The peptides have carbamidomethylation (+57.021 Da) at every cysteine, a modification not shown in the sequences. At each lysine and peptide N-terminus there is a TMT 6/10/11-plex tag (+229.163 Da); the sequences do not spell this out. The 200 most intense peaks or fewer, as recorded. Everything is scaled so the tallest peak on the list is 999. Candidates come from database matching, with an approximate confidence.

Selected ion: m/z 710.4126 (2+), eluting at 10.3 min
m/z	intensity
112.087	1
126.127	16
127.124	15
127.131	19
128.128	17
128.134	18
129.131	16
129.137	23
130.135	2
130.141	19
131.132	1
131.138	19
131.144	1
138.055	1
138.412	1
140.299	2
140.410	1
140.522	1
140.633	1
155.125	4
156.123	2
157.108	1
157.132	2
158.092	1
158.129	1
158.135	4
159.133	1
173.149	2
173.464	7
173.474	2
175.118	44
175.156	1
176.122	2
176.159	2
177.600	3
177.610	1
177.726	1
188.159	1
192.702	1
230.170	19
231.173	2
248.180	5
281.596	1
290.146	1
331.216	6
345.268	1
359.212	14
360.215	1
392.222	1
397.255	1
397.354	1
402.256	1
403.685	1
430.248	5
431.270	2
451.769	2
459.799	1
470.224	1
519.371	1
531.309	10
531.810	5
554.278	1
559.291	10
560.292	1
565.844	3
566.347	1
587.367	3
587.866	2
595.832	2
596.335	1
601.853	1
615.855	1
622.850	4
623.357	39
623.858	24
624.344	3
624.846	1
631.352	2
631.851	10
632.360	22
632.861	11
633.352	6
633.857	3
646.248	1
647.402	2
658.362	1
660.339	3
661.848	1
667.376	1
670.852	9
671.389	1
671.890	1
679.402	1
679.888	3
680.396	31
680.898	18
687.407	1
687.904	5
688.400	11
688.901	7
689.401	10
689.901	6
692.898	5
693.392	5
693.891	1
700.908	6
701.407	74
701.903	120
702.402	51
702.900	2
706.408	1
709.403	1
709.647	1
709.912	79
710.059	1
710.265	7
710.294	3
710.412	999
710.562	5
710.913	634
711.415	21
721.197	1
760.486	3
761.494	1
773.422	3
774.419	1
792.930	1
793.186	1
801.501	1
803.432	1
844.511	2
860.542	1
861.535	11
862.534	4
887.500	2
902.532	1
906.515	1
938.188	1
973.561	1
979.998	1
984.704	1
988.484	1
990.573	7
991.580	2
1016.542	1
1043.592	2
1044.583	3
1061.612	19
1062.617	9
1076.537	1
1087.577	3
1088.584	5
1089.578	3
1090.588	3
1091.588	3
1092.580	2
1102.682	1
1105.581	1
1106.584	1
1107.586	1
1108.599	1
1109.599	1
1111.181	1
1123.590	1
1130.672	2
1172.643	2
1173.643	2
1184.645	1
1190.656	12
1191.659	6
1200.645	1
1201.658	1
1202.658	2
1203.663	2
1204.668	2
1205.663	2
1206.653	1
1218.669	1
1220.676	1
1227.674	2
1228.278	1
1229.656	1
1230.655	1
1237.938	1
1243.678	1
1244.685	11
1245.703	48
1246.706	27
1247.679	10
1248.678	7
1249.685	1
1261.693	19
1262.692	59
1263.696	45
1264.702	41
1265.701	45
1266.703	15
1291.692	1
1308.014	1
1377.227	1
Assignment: EAETLKDR
ID confidence: 0.99
Explained intensity: 77%; Cleavages seen: 7 of 7; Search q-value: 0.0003; Neutral mass: 1418.811 Da; Order taken from the database: none
Identified fragments: prec(2+) (710.412), prec(2+) M+1 (710.913), prec-NH3(2+) (701.903), prec-H2O(2+) (701.407), prec-NH3(2+) M+1 (702.402), b7 (1245.703), y1 (175.118), b7(2+) (623.357), b7 M+1 (1246.706), b7(2+) M+1 (623.858), reporter (129.137), prec(2+) M+2 (711.415), reporter (127.131), reporter (131.138), tag ion (230.170), reporter (130.141), y7 (1061.612), reporter (128.134), reporter (128.128), reporter (126.127), reporter (129.131), reporter (127.124), b1 (359.212), y5 (861.535), b3 (559.291), y7(2+) (531.309), y7 M+1 (1062.617), y6 (990.573), a1 (331.216), b2 (430.248), y7(2+) M+1 (531.810), y5 M+1 (862.534), y7-NH3 (1044.583), b6(2+) (565.844), y4 (760.486), b4 (660.339), b5 (773.422), prec-NH3(2+) M+2 (702.900), y6 M+1 (991.580), y3 (647.402), y5(2+) (431.270), b6 (1130.672), y5-NH3 (844.511), reporter (130.135), y1 M+1 (176.122), tag ion M+1 (231.173), a6 (1102.682), b1 M+1 (360.215), a2 (402.256), b5 M+1 (774.419), b6(2+) M+1 (566.347), y2 (290.146), b3 M+1 (560.292), y4 M+1 (761.494), reporter (131.144), reporter (131.132), imm. R-NH3 (112.087), y1-NH3 (158.092), y1-H2O (157.108)

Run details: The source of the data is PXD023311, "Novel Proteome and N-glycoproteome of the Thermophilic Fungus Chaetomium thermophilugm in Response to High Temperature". Sample organism: Thermochaetoides thermophila. Experimental condition: strain: CGMCC 3.17990; material: mycelium; medium: CCM medium; time: 3 days growth; temperature: 30, 50 and 55 °C mixed in one TMT set; fraction: 7. The protease here was trypsin. MS2 spectra: HCD, acquired on Q Exactive Plus.